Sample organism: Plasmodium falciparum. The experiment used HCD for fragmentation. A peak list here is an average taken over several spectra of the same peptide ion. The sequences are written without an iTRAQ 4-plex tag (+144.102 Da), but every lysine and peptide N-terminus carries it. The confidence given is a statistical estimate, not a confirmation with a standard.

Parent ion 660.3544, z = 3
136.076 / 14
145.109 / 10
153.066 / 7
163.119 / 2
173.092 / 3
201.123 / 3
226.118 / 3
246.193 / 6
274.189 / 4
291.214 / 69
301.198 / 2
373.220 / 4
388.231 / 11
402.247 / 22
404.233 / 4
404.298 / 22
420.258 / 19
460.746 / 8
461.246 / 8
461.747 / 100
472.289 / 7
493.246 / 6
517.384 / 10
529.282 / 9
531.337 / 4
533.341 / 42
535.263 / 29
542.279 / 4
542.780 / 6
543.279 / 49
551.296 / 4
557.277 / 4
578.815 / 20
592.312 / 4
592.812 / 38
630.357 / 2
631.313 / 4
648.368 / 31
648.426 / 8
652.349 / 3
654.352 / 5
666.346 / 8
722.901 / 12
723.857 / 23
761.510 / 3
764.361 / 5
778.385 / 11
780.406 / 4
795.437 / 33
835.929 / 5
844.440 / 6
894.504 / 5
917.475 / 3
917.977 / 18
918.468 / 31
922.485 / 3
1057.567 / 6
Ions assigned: y1 +K = 291.214 | y2 +E = 420.258 | y3 +I = 533.341 | y4 +D = 648.368 | y5 +F = 795.437 | y6 +V = 894.504 | y7 +Y = 1057.567 | y7++ = 529.282 | y9++ +KD = 722.901 | y11++ +QD = 844.440 | b3 +FQD = 535.263 | b4++ +K = 404.233 | b5 +D = 922.485 | b5++ = 461.747 | b6++ +Y = 543.279 | b7++ +V = 592.812 | b8++ +F = 666.346 | b9++ +D = 723.857 | b10++ +I = 780.406 | y1-NH3 = 274.189 | y2-H2O = 402.247 | y4-H2O = 630.357 | precursor-H2O+++ = 654.352 | internal-DK = 388.231 | internal-KDY = 551.296 | internal-QDKD = 631.313 | immonium Y = 136.076 | tag ion = 145.109
Call: FQDKDYVFDIEK - 99%
PTMs: only the fixed ones; Elemental formula: C84[13C]9H139N18[15N]3O26; Monoisotopic mass: 1978.0413 Da; Backbone bonds with an ion: 10 of 11; Stretches of unproven order: Q2-D3